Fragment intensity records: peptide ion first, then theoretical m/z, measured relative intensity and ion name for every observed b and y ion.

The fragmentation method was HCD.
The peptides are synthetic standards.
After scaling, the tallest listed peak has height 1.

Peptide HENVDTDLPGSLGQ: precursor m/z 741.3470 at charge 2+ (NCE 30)
147.08 (I=0.68) = y1+
204.10 (I=0.66) = y2+
317.18 (I=0.21) = y3+
461.24 (I=0.03) = y5+
462.71 (I=0.03) = b8++
480.22 (I=0.03) = b4+
511.23 (I=0.05) = b9++
539.74 (I=0.07) = b10++
558.29 (I=0.58) = y6+
583.26 (I=0.13) = b11++
668.31 (I=0.04) = b13++
811.32 (I=0.06) = b7+
924.41 (I=1.00) = b8+
1078.48 (I=0.13) = b10+
1165.51 (I=0.25) = b11+
1278.60 (I=0.15) = b12+
1335.62 (I=0.12) = b13+

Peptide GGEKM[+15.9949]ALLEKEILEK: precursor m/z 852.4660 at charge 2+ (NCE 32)
147.11 (I=1.00) = y1+
244.09 (I=0.23) = b3+
276.16 (I=0.77) = y2+
372.19 (I=0.38) = b4+
389.24 (I=0.62) = y3+
502.32 (I=0.31) = y4+
519.22 (I=0.23) = b5+
590.26 (I=0.31) = b6+
601.81 (I=0.15) = b11++
631.37 (I=0.23) = y5+
658.35 (I=0.31) = b12++
703.34 (I=0.46) = b7+
714.89 (I=0.23) = b13++
730.92 (I=0.38) = y12++
759.46 (I=0.54) = y6+
779.41 (I=0.38) = b14++
816.43 (I=0.46) = b8+
888.50 (I=0.46) = y7+
945.47 (I=0.46) = b9+
1001.59 (I=0.69) = y8+
1114.67 (I=0.46) = y9+
1185.71 (I=0.85) = y10+
1202.61 (I=0.31) = b11+
1315.69 (I=0.23) = b12+
1332.74 (I=0.38) = y11+
1428.78 (I=0.23) = b13+

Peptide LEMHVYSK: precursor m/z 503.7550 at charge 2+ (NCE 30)
147.11 (I=0.44) = y1+
234.14 (I=0.24) = y2+
243.13 (I=0.80) = b2+
317.17 (I=0.15) = y5++
382.69 (I=0.50) = y6++
397.21 (I=0.36) = y3+
447.21 (I=0.20) = y7++
496.28 (I=0.34) = y4+
511.23 (I=0.22) = b4+
610.30 (I=0.24) = b5+
633.34 (I=0.50) = y5+
764.38 (I=1.00) = y6+
773.37 (I=0.13) = b6+
893.42 (I=0.53) = y7+

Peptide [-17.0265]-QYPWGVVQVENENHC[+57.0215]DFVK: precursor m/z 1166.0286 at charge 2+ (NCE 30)
147.11 (I=0.10) = y1+
246.18 (I=0.05) = y2+
372.16 (I=0.21) = b3+
393.25 (I=0.09) = y3+
508.28 (I=0.08) = y4+
558.23 (I=0.19) = b4+
615.26 (I=1.00) = b5+
668.31 (I=0.13) = y5+
695.81 (I=0.03) = y11++
714.32 (I=0.61) = b6+
759.84 (I=0.07) = y12++
805.37 (I=0.12) = y6+
809.37 (I=0.17) = y13++
813.39 (I=0.17) = b7+
858.90 (I=0.05) = y14++
887.41 (I=0.21) = y15++
919.41 (I=0.11) = y7+
1028.98 (I=0.42) = y17++
1040.52 (I=0.08) = b9+
1048.45 (I=0.06) = y8+
1162.49 (I=0.23) = y9+
1291.54 (I=0.45) = y10+
1390.61 (I=0.32) = y11+
1518.66 (I=0.30) = y12+
1617.73 (I=0.38) = y13+
1716.80 (I=0.02) = y14+
1773.82 (I=0.07) = y15+